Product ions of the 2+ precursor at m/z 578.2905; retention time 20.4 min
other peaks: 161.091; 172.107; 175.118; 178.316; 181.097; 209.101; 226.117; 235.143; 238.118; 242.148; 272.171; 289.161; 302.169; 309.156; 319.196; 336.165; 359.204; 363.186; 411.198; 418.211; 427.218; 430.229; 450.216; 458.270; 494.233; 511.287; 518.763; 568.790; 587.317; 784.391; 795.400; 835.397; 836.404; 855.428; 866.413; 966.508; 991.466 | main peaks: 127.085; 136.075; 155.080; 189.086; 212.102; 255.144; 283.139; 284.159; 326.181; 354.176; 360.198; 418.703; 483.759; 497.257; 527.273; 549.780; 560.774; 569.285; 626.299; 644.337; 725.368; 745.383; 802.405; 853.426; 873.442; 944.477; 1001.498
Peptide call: GPGAAGTGEVSPR
Confidence: 0.99
Elemental formula: C47H78N16O18 | Calculated mass: 1154.5680 Da | Precursor mass error: -1.3 ppm | Backbone bonds with an ion: 12 of 12 | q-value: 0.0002 | From protein: Putative Ser/Thr protein kinase (FGENESH: predicted gene_1.661, A0A0K3C8K2) | Position in protein: 66-78 | Order not fixed by the main ion series: none
What each peak is: 175.118: y1+ +R | 272.171: y2+ +P | 359.204: y3+ +S | 458.270: y4+ +V | 587.317: y5+ +E | 644.337: y6+ +G | 745.383: y7+ +T | 802.405: y8+ +G | 873.442: y9+ +A | 944.477: y10+ +A | 1001.498: y11+ +G | 549.780: y12++ +P | 155.080: b2+ +GP | 212.102: b3+ +G | 283.139: b4+ +A | 354.176: b5+ +A | 411.198: b6+ +G | 255.144: y2-NH3+ | 784.391: y8-H2O+ | 855.428: y9-H2O+ | 336.165: b5-H2O+ | 494.233: b7-H2O+ | 127.085: a2+ | 326.181: a5+ | 569.285: precursor-H2O++ | 226.117: internal PGA | 284.159: internal VSP
Likely also present: TSLQVEHAGGR (2+), giving 189.086: b2+ | 289.161: y3+ | 302.169: b3+ | 360.198: y4+ | 430.229: b4+ | 497.257: y5+ | 626.299: y6+ | 725.368: y7+ | 795.400: b7+ | 853.426: y8+ | 966.508: y9+

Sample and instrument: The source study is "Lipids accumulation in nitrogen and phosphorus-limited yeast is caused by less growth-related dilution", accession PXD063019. The study covers Yarrowia lipolytica and Rhodotorula toruloides. Sample conditions: strain: IFO0880; material: cells; method: label-free data-dependent acquisition, Orbitrap Fusion Lumos. Proteins were subjected to digestion with trypsin. Fragmentation method: HCD.